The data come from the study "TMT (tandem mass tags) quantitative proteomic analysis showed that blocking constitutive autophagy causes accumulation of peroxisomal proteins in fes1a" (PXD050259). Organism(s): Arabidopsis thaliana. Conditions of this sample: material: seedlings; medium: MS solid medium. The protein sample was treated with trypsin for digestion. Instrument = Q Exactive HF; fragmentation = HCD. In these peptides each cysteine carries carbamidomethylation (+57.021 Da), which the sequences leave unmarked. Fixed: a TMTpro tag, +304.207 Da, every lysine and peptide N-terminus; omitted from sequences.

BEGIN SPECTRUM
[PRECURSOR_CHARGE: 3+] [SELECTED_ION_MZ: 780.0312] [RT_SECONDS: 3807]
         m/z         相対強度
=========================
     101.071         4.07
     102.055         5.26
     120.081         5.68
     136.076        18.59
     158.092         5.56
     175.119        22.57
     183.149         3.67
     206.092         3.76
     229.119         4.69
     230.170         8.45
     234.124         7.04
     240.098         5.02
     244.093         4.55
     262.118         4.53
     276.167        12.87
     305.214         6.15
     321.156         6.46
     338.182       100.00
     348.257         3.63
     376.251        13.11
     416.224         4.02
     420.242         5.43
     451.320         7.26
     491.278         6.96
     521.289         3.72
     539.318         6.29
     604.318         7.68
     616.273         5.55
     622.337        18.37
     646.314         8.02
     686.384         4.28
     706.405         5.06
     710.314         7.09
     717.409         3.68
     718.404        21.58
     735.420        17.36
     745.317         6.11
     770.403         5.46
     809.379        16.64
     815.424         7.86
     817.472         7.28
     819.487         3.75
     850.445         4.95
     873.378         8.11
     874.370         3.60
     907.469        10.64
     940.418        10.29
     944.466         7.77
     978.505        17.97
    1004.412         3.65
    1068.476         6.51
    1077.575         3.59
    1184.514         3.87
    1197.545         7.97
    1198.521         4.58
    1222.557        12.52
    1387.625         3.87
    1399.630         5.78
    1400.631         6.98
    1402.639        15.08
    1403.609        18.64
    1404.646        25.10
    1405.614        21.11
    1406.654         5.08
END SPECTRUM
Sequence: DTTLN(deam)GAVEQMYTEM(ox)ASR, probability 0.99
PTMs: deamidation on N5 and oxidation on M15
Molecular formula: C90[13C]7H157N23[15N]2O37S2
Calculated mass: 2337.0789 Da
Share of listed intensity explained: 34%
Backbone bonds with an ion: 12 of 17
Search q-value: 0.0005
Ion assignments: {"175.119": "y1", "710.314": "y6", "873.378": "y7", "1004.412": "y8", "420.242": "b1", "521.289": "b2", "622.337": "b3", "735.420": "b4", "850.445": "b5", "907.469": "b6", "978.505": "b7", "1077.575": "b8", "158.092": "y1-NH3", "416.224": "y4-CH4SO", "646.314": "y6-CH4SO", "809.379": "y7-CH4SO", "940.418": "y8-CH4SO", "1068.476": "y9-CH4SO", "717.409": "b4-H2O", "244.093": "int. N(deam)GA", "101.071": "imm Q", "102.055": "imm E", "136.076": "imm Y", "305.214": "tag ion"}